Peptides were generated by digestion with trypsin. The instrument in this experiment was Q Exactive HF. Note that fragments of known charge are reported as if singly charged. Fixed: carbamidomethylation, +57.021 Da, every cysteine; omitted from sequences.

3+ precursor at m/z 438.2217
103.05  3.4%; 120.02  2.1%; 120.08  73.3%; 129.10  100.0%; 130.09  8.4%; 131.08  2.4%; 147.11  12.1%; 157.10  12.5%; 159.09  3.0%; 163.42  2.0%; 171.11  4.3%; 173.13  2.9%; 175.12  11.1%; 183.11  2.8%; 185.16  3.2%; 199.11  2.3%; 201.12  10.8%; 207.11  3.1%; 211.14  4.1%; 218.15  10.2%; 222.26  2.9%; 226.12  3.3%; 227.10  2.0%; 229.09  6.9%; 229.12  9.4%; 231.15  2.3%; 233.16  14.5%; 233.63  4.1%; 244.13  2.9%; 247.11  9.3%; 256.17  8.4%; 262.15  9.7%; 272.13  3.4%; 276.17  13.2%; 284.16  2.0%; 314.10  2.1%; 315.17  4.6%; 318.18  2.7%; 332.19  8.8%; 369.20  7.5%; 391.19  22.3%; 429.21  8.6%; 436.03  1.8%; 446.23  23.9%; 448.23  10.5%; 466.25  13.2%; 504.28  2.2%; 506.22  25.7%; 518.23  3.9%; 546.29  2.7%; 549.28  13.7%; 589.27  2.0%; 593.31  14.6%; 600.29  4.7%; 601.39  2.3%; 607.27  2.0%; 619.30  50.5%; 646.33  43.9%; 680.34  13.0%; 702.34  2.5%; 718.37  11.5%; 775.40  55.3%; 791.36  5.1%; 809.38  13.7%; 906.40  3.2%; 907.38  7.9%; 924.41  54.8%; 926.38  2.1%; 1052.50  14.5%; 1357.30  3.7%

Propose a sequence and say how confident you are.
{"LFKDESFNNAK": 0.99}

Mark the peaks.
y1-H2O = 129.10 | F immonium = 120.08 | y8 = 924.41 | y4 = 446.23 | internal FKD = 391.19 | y5 = 593.31 | y9 = 1052.50 | a2 = 233.16 | y7 = 809.38 | y6 = 680.34 | y1 = 147.11 | y2-NH3 = 201.12 | y2 = 218.15 | y3 = 332.19 | y4-NH3 = 429.21 | y1-NH3 = 130.09 | y8-NH3 = 907.38 | y7-H2O = 791.36 | y10 2+ = 600.29 | y3-NH3 = 315.17 | y9-NH3 2+ = 518.23 | y8-H2O = 906.40 | b4-NH3 2+ = 244.13 | b6-H2O = 702.34 | b4 = 504.28

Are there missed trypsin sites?
Count: 1. Location: after K3.

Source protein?
Pyruvate decarboxylase (BJF96_g10023, A0A2J8D0J1), residues 531 to 541.

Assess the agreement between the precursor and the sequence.
Since the calculated m/z is 438.2226, the error works out to -2.0 ppm.